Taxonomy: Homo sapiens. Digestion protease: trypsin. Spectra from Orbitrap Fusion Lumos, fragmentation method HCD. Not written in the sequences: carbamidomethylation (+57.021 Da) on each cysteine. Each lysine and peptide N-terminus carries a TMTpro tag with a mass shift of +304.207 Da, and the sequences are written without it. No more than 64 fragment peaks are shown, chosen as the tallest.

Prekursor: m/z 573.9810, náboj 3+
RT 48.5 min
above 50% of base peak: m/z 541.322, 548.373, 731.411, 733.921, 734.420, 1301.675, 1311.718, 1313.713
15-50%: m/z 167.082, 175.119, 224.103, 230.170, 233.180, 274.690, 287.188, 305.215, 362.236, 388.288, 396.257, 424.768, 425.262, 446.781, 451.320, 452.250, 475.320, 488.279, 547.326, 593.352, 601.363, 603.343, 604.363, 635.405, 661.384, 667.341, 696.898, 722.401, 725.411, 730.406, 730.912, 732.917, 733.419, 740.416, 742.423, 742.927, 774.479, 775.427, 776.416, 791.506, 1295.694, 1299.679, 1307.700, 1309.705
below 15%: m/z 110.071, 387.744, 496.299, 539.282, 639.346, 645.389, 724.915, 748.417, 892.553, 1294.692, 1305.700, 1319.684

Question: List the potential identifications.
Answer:
- GGS(ph)LETPSKR | high

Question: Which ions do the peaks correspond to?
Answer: 541.322 = prec-H3PO4^3; 1301.675 = y_8; 305.215 = intact tag; 446.781 = y_5^2; 175.119 = y_1; 730.406 = b_5-H3PO4; 362.236 = b_1; 396.257 = y_4^2; 488.279 = b_3-H3PO4; 601.363 = b_4-H3PO4; 774.479 = y_4-NH3; 791.506 = y_4; 387.744 = y_4-NH3^2; 892.553 = y_5

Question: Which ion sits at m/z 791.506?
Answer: m/z 791.506, ion y_4, the last 4 residues (PSKR), charge 1+.

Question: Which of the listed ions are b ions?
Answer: b1.

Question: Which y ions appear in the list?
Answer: y1, y4, y5 and y8.